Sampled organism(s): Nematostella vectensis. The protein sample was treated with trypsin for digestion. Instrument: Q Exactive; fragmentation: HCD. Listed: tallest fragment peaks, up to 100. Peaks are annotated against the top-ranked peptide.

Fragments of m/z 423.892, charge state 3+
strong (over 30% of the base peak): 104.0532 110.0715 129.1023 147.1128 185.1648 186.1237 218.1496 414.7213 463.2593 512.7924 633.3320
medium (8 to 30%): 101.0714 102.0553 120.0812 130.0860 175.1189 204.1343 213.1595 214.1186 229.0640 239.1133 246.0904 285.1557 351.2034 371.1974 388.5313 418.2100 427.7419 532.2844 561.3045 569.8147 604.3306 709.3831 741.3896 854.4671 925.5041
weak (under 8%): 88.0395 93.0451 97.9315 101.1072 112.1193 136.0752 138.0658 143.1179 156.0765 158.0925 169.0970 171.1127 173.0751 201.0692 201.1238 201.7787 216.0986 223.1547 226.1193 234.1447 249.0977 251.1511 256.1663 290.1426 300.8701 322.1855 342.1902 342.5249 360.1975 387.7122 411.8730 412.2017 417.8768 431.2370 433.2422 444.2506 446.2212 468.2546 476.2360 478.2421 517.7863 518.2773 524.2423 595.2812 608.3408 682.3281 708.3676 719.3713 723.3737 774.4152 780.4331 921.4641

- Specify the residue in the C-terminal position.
  Lysine (K)

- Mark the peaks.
  104.0532 (Imm-M) | 110.0715 (Imm-H) | 129.1023 (y1-H2O) | 186.1237 (internal NV-CO) | 147.1128 (y1) | 463.2593 (y8^2) | 512.7924 (y9^2) | 218.1496 (y2) | 569.8147 (y10^2) | 130.0860 (y1-NH3) | 214.1186 (internal NV) | 427.7419 (y7^2) | 561.3045 (y10-NH3^2) | 246.0904 (b2) | 925.5041 (y8) | 371.1974 (y6^2) | 604.3306 (y5) | 285.1557 (internal NVA) | 854.4671 (y7) | 229.0640 (b2-NH3) | 741.3896 (y6) | 102.0553 (Imm-E) | 251.1511 (internal LH) | 143.1179 (internal VA-CO) | 476.2360 (y4) | 201.1238 (y2-NH3) | 723.3737 (y6-H2O) | 322.1855 (internal ALH) | 171.1127 (internal VA) | 223.1547 (internal LH-CO) | 101.1072 (Imm-K) | 524.2423 (internal HKEE)

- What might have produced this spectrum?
  MNVALHKEEAK
Conf.: 0.99

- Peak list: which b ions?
  b2.

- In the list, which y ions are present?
  y1, y2, y4, y5, y6, y7, y8, y9 and y10.

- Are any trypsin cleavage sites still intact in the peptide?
  Missed cleavage count: 1; located after K7.